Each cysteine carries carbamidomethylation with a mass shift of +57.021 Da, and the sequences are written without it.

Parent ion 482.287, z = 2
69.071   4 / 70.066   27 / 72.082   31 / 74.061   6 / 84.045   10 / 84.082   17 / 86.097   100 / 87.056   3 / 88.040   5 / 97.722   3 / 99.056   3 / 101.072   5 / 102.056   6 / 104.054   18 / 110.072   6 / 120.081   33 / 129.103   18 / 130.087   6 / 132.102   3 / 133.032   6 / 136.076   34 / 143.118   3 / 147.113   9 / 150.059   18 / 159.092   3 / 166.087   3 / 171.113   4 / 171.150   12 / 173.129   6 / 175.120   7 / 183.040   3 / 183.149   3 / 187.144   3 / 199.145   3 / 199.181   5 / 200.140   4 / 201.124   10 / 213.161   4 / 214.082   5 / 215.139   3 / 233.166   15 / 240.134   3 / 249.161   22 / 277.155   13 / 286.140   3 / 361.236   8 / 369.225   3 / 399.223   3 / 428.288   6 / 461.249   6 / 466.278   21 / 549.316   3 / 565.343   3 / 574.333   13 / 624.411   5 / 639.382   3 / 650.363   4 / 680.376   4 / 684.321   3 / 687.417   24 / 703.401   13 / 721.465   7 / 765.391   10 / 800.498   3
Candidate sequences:
#1 YLILNTAR: 85%
Mods: none | Calculated monoisotopic mass: 962.5549 Da | Explained intensity: 36% | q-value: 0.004 | From protein: Vacuolar protein sorting-associated protein 35 (NEMVEDRAFT_v1g161846, A7RRD4) | Position in protein: 479-486 | Species: Nematostella vectensis | Precursor neutral mass: 962.559 Da | Stretches of unproven order: N5-A7
Peak assignments: y1 = 175.120, y4 = 461.249, y5 = 574.333, y6 = 687.417, y7 = 800.498, b2 = 277.155, a2 = 249.161, Imm-T = 74.061, Imm-L/I = 86.097, Imm-N = 87.056, Imm-Y = 136.076

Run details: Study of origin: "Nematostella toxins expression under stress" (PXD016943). The sample under study is from Nematostella vectensis. Sample conditions: material: whole polyps (3 females pooled); strain: North Carolina population; treatment: control (20 °C, normal conditions). The protease here was trypsin. Fragmentation: HCD; instrument: Q Exactive.